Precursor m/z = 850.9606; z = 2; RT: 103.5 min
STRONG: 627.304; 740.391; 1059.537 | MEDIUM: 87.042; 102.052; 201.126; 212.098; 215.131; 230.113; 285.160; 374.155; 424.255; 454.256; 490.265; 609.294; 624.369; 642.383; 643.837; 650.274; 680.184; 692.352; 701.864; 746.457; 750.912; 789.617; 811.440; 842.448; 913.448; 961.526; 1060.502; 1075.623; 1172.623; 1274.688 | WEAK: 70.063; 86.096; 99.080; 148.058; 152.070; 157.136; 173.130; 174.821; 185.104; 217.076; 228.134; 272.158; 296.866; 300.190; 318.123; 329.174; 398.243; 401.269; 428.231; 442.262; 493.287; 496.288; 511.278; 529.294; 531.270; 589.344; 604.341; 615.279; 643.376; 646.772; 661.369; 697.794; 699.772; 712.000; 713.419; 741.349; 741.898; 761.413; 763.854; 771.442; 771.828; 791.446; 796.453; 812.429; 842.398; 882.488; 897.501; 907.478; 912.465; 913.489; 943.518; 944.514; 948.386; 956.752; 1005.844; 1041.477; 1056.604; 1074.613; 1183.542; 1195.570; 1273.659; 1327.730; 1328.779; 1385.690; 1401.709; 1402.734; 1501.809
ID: SIVQTLFTALPRPEE
Confidence in the match: firm
Competing matches: none close
PTMs: none; Chemical formula: C77H125N19O24; Matched intensity: 48%; Backbone bonds with an ion: 11 of 14; Protein match: Cytochrome B (petA, I3R7V4); Residues: 267-281; Observed mass: 1699.907 Da; Specificity: one end was not made by the enzyme
Peak assignments: {"627.30": "y5", "740.39": "y6", "1059.54": "y9", "750.91": "y13²⁺", "961.53": "b9", "811.44": "y7", "624.37": "b6-H2O", "842.45": "parent-NH3²⁺", "642.38": "b6", "692.35": "y12-H2O²⁺", "374.16": "y3", "201.13": "b2", "490.27": "int(QTLF)", "230.11": "int(QT)", "1172.62": "y10", "609.29": "y5-H2O", "1056.60": "b10-H2O", "300.19": "b3", "1273.66": "y11", "741.90": "y13-H2O²⁺", "529.29": "b5", "511.28": "b5-H2O", "771.44": "b7-H2O", "944.51": "b9-NH3", "173.13": "a2", "228.13": "int(VQ)", "1401.71": "y12", "86.10": "L/I immonium", "943.52": "b9-H2O", "70.06": "P immonium", "442.26": "int(IVQT)", "148.06": "y1", "912.47": "y8", "1074.61": "b10"}

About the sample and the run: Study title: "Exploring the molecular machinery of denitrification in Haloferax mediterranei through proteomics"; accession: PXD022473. Source species: Haloferax mediterranei ATCC 33500. Peptides were produced with trypsin as the protease. Fragmentation technique: CID.